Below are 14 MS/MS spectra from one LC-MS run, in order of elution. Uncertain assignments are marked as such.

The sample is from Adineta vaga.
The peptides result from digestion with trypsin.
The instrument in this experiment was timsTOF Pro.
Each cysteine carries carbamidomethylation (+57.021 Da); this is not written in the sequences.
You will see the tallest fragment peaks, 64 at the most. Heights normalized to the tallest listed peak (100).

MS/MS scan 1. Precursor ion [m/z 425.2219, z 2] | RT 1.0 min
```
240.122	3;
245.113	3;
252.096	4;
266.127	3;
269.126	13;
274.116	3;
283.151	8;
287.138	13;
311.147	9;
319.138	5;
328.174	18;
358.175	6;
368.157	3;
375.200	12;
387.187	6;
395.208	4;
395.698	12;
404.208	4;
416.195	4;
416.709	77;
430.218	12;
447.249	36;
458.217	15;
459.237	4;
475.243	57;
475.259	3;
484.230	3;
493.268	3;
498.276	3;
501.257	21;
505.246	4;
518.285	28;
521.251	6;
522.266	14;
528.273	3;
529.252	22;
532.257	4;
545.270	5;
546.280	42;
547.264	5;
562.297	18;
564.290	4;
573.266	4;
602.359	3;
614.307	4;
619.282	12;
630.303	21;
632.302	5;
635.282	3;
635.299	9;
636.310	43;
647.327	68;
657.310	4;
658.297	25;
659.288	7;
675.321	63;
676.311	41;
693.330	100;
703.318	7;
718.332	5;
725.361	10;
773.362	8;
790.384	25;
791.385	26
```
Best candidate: RGNFAER - 98%
Calculated mass: 848.4253 Da
Intensity explained: 71%
Order not shown by the fragments: none
Assignments: 287.138 = y2-17; 311.147 = b3-17; 319.138 = GNF internal; 328.174 = b3; 358.175 = y3-17; 375.200 = y3; 416.709 = parent-17(2+); 447.249 = a4; 458.217 = b4-17; 475.243 = b4; 505.246 = y4-17; 518.285 = a5; 522.266 = y4; 528.273 = b5-18; 529.252 = b5-17; 546.280 = b5; 619.282 = y5-17; 636.310 = y5; 647.327 = a6; 657.310 = b6-18; 658.297 = b6-17; 675.321 = b6; 676.311 = y6-17; 693.330 = y6

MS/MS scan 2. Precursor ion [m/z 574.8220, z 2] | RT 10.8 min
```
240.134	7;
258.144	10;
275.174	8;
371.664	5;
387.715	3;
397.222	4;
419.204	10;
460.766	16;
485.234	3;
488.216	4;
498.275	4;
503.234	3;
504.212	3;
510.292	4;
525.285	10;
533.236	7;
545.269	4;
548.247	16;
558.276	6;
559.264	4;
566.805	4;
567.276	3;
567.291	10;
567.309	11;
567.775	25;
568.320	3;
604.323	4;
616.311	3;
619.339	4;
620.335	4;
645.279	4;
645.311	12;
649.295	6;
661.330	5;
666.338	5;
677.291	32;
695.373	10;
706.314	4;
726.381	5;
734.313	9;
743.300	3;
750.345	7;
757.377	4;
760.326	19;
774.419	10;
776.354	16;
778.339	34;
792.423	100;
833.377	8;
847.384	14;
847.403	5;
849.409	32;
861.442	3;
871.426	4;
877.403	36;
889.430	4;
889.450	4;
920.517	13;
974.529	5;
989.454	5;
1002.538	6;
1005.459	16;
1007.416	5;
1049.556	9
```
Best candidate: VEKPQGSYIK - 99%
Calculated mass: 1147.6237 Da
Intensity explained: 33%
Order not shown by the fragments: none
Assignments: 387.715 = y7-18(2+); 460.766 = y8(2+); 510.292 = y4; 525.285 = y9(2+); 533.236 = PQGSY internal; 567.309 = y5; 695.373 = y6; 726.381 = b7; 774.419 = y7-18; 792.423 = y7; 861.442 = a8; 871.426 = b8-18; 889.450 = b8; 920.517 = y8; 974.529 = a9; 1002.538 = b9; 1049.556 = y9

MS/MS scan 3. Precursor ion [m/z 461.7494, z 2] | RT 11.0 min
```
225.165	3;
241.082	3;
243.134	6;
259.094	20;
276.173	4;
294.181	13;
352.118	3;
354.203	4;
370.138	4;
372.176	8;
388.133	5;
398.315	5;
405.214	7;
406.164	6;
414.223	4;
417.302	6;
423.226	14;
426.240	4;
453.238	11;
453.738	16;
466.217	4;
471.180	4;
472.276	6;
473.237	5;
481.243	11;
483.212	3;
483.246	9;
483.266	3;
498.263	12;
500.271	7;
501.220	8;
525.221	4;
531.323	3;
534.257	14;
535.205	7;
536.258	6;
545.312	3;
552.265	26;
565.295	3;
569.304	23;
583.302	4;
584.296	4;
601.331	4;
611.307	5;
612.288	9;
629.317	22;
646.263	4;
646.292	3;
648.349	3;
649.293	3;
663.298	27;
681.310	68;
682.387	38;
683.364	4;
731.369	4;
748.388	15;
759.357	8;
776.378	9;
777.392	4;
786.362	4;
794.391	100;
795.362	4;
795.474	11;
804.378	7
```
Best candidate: KLEEEFK - 90%; alternatively KIEEEFK - 10%
Mass alone cannot separate the I and L versions.
Calculated mass: 921.4807 Da
Intensity explained: 65%
Order not shown by the fragments: none
Assignments (best match): 241.082 = EE-18 internal; 243.134 = LE internal; 259.094 = EE internal; 276.173 = y2-18; 294.181 = y2; 354.203 = b3-17; 372.176 = LEE internal; 388.133 = EEE internal; 405.214 = y3-18; 423.226 = y3; 453.238 = parent-17(2+); 472.276 = a4; 483.246 = b4-17; 500.271 = b4; 501.220 = LEEE internal; 534.257 = y4-18; 535.205 = EEEF internal; 552.265 = y4; 611.307 = b5-18; 612.288 = b5-17; 629.317 = b5; 663.298 = y5-18; 681.310 = y5; 748.388 = a6; 759.357 = b6-17; 776.378 = b6; 794.391 = y6

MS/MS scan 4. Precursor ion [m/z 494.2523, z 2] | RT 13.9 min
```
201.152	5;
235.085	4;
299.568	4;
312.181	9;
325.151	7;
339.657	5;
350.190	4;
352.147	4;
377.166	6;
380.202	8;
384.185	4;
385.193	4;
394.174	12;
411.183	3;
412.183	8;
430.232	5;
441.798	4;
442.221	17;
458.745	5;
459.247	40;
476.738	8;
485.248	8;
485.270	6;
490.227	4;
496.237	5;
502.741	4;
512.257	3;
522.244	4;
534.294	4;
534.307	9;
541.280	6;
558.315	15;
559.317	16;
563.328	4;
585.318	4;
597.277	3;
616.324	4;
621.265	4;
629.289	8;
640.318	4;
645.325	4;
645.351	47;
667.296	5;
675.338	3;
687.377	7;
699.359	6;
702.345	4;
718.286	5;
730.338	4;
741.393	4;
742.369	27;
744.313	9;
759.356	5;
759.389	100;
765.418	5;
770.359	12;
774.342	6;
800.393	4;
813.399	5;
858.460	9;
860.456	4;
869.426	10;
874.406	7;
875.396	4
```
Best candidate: EVNSVFHR - 99%
Calculated mass: 986.4934 Da
Intensity explained: 54%
Order not shown by the fragments: none
Assignments: 312.181 = y2; 325.151 = b3-18; 380.202 = y6(2+); 412.183 = b4-18; 442.221 = y3-17; 459.247 = y3; 485.248 = parent-18(2+); 541.280 = y4-17; 558.315 = y4; 645.351 = y5; 741.393 = y6-18; 742.369 = y6-17; 759.389 = y6; 813.399 = b7; 858.460 = y7

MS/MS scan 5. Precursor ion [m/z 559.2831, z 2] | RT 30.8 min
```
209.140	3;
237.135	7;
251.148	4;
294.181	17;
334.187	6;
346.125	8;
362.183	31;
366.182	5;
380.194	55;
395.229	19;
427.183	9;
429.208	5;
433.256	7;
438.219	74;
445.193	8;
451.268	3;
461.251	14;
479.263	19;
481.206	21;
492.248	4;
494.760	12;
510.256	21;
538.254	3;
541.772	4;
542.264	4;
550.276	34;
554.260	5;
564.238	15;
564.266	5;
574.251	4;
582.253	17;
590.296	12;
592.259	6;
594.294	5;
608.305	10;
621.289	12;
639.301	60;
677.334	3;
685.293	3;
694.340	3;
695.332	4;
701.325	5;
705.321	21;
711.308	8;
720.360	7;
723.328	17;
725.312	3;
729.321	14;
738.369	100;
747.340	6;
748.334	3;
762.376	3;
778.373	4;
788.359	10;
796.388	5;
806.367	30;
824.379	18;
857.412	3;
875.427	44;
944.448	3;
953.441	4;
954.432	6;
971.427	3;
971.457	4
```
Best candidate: IEHSIDEFK - 85%; alternatively EIHSIDEFK - 5%
The order of two neighbouring residues is in doubt.
Calculated mass: 1116.5451 Da
Intensity explained: 51%
Order not shown by the fragments: I1-E2, S4-I5
Assignments (best match): 294.181 = y2; 362.183 = b3-18; 380.194 = b3; 429.208 = y7-18(2+); 438.219 = y7(2+); 445.193 = SIDE internal; 538.254 = y4; 550.276 = parent-18(2+); 677.334 = b6-18; 695.332 = b6; 720.360 = y6-18; 738.369 = y6; 796.388 = a7; 806.367 = b7-18; 824.379 = b7; 857.412 = y7-18; 875.427 = y7; 953.441 = b8-18; 971.457 = b8

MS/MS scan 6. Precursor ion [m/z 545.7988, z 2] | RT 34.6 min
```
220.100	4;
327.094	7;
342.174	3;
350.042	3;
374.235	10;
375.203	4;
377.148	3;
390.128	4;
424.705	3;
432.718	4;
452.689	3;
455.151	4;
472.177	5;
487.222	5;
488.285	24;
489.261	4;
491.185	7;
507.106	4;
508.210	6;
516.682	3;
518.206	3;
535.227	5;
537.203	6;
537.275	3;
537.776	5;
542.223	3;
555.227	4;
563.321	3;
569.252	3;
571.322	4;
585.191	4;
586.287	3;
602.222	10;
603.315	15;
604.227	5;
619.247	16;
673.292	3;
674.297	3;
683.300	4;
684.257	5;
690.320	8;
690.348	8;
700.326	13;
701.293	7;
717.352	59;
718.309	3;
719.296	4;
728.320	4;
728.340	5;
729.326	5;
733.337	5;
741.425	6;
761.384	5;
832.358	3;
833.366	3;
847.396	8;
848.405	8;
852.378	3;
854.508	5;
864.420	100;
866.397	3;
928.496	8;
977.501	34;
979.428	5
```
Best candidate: ILFNDNQVK - 80%
Assignments: 342.174 = NQV internal; 374.235 = y3; 375.203 = LFN internal; 377.148 = FND internal; 432.718 = y7(2+); 472.177 = NDNQ internal; 488.285 = b4; 489.261 = y8(2+); 491.185 = FNDN internal; 537.275 = parent-17(2+); 586.287 = b5-17; 603.315 = b5; 700.326 = b6-17; 717.352 = b6; 847.396 = y7-17; 848.405 = y7-17+i; 864.420 = y7; 977.501 = y8

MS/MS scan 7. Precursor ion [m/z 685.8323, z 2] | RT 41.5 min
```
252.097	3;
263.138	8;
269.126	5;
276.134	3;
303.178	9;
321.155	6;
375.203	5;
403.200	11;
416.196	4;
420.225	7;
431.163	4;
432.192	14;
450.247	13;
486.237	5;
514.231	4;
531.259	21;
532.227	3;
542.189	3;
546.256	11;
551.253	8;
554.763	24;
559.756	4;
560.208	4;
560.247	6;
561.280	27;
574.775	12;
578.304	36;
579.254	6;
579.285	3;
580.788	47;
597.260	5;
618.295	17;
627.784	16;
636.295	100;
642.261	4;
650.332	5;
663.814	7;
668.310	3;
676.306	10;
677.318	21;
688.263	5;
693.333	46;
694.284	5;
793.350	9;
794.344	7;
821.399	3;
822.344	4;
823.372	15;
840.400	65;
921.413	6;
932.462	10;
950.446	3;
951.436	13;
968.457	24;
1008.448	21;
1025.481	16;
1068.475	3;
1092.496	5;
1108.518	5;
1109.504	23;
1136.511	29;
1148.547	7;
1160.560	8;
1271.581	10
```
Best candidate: no confident match

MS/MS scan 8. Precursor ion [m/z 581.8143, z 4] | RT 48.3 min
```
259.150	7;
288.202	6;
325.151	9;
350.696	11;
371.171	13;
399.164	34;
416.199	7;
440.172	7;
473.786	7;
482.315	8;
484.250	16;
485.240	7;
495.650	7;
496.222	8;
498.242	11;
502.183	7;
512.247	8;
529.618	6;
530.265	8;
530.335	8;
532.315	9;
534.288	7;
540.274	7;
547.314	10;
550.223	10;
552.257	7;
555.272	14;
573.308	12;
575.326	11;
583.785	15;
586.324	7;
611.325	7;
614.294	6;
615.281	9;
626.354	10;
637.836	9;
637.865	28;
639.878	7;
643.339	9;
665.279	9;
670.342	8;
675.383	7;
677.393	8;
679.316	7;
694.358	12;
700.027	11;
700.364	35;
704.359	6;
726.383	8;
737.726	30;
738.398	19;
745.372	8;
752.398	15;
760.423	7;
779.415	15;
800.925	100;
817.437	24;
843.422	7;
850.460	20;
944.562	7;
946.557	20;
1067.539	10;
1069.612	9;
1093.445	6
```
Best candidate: no confident match

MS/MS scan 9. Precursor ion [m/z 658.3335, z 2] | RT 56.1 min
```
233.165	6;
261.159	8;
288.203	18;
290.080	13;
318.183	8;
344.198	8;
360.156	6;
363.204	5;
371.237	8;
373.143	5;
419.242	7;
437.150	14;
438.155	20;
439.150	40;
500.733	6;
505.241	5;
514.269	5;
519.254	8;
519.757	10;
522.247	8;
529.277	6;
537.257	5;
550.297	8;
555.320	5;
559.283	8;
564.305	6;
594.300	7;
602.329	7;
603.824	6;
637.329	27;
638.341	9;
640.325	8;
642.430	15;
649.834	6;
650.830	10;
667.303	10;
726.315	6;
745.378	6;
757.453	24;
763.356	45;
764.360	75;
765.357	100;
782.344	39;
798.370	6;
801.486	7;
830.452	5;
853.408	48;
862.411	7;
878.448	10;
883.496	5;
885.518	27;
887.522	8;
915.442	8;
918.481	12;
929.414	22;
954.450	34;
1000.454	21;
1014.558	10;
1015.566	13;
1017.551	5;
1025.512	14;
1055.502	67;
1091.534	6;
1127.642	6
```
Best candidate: FLTTSESFDIR - 95%
Calculated mass: 1314.6456 Da
Intensity explained: 25%
Order not shown by the fragments: F1-L2, S7-D9, I10-R11
Assignments: 233.165 = a2; 261.159 = b2; 288.203 = y2; 344.198 = b3-18; 519.254 = y9-18(2+); 519.757 = y9-18(2+)+i; 550.297 = b5; 637.329 = y5; 853.408 = y7; 954.450 = y8; 1055.502 = y9

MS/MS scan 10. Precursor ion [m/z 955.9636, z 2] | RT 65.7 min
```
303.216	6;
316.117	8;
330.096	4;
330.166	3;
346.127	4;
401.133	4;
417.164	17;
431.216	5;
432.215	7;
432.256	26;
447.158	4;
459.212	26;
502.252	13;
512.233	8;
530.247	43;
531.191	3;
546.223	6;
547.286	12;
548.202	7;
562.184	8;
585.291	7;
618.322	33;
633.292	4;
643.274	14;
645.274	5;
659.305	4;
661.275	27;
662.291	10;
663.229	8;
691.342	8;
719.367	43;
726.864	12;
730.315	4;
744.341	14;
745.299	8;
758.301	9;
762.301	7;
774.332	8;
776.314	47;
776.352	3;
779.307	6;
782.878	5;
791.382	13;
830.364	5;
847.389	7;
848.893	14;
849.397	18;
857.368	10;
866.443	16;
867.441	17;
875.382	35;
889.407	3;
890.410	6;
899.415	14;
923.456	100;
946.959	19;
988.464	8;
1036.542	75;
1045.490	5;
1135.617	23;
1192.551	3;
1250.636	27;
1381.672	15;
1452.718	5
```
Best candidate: unidentified

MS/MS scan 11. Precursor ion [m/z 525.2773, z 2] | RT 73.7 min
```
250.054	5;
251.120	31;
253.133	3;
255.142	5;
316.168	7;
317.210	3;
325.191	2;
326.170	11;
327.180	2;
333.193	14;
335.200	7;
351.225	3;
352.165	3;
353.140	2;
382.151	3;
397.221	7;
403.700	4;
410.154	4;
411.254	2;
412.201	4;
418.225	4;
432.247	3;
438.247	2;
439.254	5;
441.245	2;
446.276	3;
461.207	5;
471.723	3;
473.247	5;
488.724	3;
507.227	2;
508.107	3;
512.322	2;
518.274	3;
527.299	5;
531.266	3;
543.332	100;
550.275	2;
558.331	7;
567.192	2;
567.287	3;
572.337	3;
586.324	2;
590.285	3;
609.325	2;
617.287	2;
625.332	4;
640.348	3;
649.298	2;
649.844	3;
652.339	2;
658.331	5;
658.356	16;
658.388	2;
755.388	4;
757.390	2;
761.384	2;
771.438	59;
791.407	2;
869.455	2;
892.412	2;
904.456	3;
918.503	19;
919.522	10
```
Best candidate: MFIDPLWK - 98%
Calculated mass: 1048.5416 Da
Intensity explained: 62%
Order not shown by the fragments: W7-K8
Assignments: 251.120 = a2; 316.168 = y2-17; 326.170 = IDP internal; 333.193 = y2; 397.221 = PLW internal; 439.254 = IDPL internal; 446.276 = y3; 507.227 = b4; 543.332 = y4; 640.348 = y5-18; 658.356 = y5; 771.438 = y6; 918.503 = y7

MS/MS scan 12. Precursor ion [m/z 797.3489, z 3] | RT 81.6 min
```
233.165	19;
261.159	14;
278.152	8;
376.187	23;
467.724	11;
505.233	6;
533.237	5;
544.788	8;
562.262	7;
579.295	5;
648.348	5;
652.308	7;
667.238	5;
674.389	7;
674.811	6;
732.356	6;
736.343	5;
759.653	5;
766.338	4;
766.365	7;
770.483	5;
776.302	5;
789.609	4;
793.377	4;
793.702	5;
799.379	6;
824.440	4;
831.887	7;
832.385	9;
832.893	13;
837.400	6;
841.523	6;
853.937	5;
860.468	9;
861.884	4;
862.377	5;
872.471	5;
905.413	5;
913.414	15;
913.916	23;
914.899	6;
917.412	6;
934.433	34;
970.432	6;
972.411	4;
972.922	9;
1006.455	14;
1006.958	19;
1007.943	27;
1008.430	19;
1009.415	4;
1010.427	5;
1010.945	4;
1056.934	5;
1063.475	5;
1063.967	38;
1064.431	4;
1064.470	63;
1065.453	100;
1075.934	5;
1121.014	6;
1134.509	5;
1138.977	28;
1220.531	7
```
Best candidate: IFDADDDQHLSYDEFMAVMK - 90%
Calculated mass: 2389.0242 Da
Intensity explained: 37%
Order not shown by the fragments: D6-L10, S11-Y12, D13-F15, M16-V18, M19-K20
Assignments: 233.165 = a2; 261.159 = b2; 278.152 = y2; 376.187 = b3; 562.262 = y5-17; 579.295 = y5; 759.653 = y19(3+); 837.400 = y7-18; 914.899 = y15(2+); 970.432 = y8; 972.411 = y16(2+); 1007.943 = y17(2+); 1056.934 = b18(2+); 1065.453 = y18(2+); 1138.977 = y19(2+); 1220.531 = y10

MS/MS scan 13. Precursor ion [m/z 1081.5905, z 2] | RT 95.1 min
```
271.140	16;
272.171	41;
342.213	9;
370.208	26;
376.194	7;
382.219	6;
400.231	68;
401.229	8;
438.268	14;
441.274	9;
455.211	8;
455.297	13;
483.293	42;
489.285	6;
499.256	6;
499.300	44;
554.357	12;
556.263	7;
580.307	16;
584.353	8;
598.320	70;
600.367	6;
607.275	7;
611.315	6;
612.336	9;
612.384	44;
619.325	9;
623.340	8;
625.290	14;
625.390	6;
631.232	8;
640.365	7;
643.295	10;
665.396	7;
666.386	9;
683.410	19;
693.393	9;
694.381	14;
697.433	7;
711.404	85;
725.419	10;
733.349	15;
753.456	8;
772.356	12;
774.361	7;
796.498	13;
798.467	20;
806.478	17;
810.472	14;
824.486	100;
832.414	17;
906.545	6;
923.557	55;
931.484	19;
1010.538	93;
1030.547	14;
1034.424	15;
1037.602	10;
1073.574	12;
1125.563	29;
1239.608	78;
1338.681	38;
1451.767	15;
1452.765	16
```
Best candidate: not identified

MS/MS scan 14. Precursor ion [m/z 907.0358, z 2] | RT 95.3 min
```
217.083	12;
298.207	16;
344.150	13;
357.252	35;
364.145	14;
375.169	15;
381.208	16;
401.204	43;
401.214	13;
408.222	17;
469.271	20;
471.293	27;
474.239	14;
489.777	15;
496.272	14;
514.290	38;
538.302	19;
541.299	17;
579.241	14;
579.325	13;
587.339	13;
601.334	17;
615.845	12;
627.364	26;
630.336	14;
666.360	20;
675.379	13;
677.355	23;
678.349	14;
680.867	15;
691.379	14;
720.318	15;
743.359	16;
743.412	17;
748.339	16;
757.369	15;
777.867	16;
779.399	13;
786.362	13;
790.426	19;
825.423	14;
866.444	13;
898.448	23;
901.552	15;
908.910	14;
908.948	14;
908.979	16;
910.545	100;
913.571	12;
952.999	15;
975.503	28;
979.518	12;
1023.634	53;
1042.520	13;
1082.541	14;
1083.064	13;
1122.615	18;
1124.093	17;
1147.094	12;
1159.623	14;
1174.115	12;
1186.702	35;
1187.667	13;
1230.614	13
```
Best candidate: SEALILYIPQLVQAVR - 80%
Assignments: 217.083 = b2; 401.204 = b4; 496.272 = b5-18; 514.290 = b5; 627.364 = b6; 790.426 = b7; 910.545 = y8; 1023.634 = y9; 1186.702 = y10